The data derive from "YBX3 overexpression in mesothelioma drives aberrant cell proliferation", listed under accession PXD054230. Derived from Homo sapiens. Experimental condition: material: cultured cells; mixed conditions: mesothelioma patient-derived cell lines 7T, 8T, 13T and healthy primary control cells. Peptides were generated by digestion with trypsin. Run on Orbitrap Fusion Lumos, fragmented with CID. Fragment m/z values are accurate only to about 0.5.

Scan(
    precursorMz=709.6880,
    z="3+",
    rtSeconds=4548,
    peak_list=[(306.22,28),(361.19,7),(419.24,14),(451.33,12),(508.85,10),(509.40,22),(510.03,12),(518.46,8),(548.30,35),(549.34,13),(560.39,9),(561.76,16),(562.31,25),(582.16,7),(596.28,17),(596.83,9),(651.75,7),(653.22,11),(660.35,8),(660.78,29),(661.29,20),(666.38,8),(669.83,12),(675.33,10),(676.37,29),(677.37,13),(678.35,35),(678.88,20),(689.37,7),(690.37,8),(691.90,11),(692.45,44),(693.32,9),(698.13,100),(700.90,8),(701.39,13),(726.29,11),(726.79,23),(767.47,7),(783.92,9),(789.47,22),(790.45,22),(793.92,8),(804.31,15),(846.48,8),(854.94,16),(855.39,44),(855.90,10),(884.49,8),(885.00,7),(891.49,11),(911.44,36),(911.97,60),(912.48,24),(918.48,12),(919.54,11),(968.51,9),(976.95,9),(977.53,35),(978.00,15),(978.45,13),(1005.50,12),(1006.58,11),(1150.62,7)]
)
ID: (+304.21)-AALEDSSGSSELQEIMR 99%
Theoretical neutral mass: 2126.0486 Da
Protein: Epidermal growth factor receptor kinase substrate 8 (EPS8, Q12929)
Protein positions: 782-798
Organism: Homo sapiens
Observed mass: 2126.042 Da
Order taken from the database: A1-L3, D5-S6, S7-G8
Matched peaks:
306.22 y2
419.24 y3
509.40 b8-H2O²⁺
518.46 b8²⁺
548.30 y4
549.34 y4 13C
560.39 b3
561.76 b9²⁺
596.28 b10-H2O²⁺
669.83 b11²⁺
676.37 y5
677.37 y5 13C
689.37 b4
726.29 b12²⁺
789.47 y6
855.39 b14²⁺
891.49 b6
911.44 b15²⁺
918.48 y7
976.95 b16²⁺
1005.50 y8